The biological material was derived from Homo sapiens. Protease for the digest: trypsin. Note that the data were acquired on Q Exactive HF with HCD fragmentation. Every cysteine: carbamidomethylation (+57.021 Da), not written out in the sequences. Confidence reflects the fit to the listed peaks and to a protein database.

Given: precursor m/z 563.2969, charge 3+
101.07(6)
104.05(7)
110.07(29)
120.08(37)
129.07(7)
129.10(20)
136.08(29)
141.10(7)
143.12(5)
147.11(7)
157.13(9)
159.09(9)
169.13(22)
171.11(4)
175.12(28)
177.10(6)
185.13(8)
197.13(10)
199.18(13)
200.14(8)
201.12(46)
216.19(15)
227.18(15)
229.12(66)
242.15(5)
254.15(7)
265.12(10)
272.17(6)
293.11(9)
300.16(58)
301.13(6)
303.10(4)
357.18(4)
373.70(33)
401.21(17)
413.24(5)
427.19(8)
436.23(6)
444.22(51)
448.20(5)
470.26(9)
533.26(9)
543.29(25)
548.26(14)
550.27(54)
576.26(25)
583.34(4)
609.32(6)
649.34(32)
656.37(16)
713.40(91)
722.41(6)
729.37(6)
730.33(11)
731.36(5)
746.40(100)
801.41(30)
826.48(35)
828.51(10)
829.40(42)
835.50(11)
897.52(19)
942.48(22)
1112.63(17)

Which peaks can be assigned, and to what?
175.12 (y1 +R), 436.23 (y3 +NF), 550.27 (y4 +N), 649.34 (y5 +V), 746.40 (y6 +P), 373.70 (y6(2+)), 1112.63 (y10), 129.07 (b2 +AG), 576.26 (b5 +FYH), 730.33 (b7 +PG), 829.40 (b8 +V), 942.48 (b9 +L), 729.37 (y6-NH3), 101.07 (a2), 548.26 (a5), 801.41 (a8), 254.15 (int. PGV), 448.20 (int. FYH), 110.07 (H immonium), 120.08 (F immonium), 136.08 (Y immonium)

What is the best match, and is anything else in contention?
AGFYHPGVLPVNNFR
Confidence in the match: near certain, 99%